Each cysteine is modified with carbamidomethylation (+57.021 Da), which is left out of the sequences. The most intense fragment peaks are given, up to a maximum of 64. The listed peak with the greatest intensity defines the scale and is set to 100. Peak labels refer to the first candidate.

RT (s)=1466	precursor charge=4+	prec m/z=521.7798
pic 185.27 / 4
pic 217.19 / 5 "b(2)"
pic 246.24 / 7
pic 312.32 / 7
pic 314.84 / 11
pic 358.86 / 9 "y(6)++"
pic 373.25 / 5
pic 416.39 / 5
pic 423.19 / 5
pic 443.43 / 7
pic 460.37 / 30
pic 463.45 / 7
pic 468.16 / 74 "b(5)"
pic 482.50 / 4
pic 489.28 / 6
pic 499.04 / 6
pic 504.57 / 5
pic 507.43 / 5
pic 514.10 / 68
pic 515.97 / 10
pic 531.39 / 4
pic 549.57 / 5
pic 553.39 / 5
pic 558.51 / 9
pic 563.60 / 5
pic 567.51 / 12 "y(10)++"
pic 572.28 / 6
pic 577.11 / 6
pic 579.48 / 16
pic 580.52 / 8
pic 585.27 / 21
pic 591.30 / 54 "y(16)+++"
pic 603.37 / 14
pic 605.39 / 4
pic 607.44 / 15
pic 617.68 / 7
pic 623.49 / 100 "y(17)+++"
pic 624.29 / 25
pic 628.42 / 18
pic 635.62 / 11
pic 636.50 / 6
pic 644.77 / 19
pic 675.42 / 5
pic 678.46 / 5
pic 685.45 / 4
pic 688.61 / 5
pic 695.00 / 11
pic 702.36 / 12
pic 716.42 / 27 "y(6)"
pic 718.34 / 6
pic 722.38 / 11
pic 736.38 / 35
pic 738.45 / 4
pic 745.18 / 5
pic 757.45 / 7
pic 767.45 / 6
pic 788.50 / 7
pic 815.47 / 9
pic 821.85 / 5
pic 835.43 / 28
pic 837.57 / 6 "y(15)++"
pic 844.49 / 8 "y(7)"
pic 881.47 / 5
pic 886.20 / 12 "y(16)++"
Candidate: TDPPGKIEISTTKPTNTQR - almost certain
Chemical formula: C88H150N26O32
Monoisotopic mass: 2083.0909 Da
Precursor mass error: -0.4 ppm
Backbone bonds with an ion: 7 of 18
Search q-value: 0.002
Measured neutral mass: 2083.090 Da
Order taken from the database: T1-D2, K6-I9, S10-T12, P14-R19

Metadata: The digesting enzyme was trypsin. Measurements were performed with Orbitrap Fusion Lumos as the instrument. Expect fragment mass errors of up to 0.5 m/z.